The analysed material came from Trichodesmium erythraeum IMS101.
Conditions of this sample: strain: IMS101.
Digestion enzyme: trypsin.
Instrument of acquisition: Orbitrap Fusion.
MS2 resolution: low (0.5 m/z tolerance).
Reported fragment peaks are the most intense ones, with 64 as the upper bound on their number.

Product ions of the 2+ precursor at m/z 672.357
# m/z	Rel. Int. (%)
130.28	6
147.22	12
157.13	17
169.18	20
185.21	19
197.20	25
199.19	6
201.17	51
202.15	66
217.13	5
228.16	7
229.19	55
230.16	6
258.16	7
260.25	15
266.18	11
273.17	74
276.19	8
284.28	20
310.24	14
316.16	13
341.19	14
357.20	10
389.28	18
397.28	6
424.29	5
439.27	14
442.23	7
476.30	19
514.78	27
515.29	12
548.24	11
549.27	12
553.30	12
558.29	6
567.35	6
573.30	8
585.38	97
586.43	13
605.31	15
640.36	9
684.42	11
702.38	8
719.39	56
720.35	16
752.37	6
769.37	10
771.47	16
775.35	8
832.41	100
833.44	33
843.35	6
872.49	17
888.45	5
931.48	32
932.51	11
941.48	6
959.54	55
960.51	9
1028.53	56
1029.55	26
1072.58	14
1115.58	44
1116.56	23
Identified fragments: y1 (147.22); y2 (260.25); y3 (389.28); y4 (476.30); y5 (605.31); y6 (719.39); y7 (832.41); y8 (931.48); y9 (1028.53); y9++ (514.78); y10 (1115.58); y10++ (558.29); b2 (229.19); b3 (316.16); y6-NH3 (702.38); a2 (201.17); y6 isotope (720.35); y7 isotope (833.44); y8 isotope (932.51); y9 isotope (1029.55); y10 isotope (1116.56)
Leading candidate: VESPVLNESELK (99%)
Cleavages seen: 10 of 11; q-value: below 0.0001; Protein match: glutamate synthase (ferredoxin) (Tery_0466, Q119A1); Stretches of unproven order: V1-E2